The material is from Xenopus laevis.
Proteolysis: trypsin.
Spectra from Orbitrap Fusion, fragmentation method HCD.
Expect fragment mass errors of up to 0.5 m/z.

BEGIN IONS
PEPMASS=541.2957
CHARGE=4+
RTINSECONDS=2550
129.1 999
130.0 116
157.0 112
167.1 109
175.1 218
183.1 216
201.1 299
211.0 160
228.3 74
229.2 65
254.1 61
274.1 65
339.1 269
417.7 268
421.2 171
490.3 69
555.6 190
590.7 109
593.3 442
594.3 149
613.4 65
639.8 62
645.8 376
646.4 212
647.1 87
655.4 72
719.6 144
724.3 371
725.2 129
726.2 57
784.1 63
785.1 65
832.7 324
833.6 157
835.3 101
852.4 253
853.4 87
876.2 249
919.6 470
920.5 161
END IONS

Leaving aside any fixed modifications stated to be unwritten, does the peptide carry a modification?
Negative.

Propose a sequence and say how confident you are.
#1 VKPSSPEKEVERDVFLFR	confident, 99%

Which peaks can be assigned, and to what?
y15²⁺ = 919.6; y16³⁺ = 645.8; y13²⁺ = 832.7; y14²⁺ = 876.2; y1 = 175.1; y13³⁺ = 555.6; b2-NH3 = 211.0; y11²⁺ = 719.6; y1-H2O = 157.0; y9²⁺ = 590.7; b2 = 228.3; y10²⁺ = 655.4; y15³⁺ = 613.4; y12²⁺ = 784.1

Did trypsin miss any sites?
After K8 and R12; 2 in total.